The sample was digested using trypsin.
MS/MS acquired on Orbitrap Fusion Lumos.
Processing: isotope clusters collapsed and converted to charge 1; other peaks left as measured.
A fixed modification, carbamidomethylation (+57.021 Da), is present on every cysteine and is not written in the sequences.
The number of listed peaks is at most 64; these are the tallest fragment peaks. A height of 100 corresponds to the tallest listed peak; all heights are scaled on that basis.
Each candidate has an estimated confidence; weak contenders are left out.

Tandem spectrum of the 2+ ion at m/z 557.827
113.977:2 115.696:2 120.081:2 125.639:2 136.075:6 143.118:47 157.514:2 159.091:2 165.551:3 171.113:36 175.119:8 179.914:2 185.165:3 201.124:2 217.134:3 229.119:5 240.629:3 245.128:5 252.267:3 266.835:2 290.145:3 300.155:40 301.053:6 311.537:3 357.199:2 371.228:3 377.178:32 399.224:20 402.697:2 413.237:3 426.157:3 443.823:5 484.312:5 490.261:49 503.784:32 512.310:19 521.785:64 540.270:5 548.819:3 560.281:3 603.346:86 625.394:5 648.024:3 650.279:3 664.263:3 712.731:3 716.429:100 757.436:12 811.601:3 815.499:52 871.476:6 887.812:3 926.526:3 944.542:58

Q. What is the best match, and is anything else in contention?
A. GIEVLLLSDR, probability 99%

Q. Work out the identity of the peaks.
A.
- 716.429: y(6)
- 603.346: y(5)
- 944.542: y(8)
- 815.499: y(7)
- 490.261: y(4)
- 143.118: a(2)
- 300.155: b(3)
- 171.113: b(2)
- 377.178: y(3)
- 399.224: b(4)
- 512.310: b(5)
- 175.119: y(1)
- 625.394: b(6)
- 229.119: int. EV
- 484.312: a(5)
- 926.526: y(8)-18
- 548.819: precursor-18^2
- 290.145: y(2)
- 371.228: a(4)
- 201.124: int. LS

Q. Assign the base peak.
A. m/z: 716.429 | Ion: y(6) | Description: the last 6 residues (LLLSDR), charge 1+

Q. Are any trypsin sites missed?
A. No site was missed.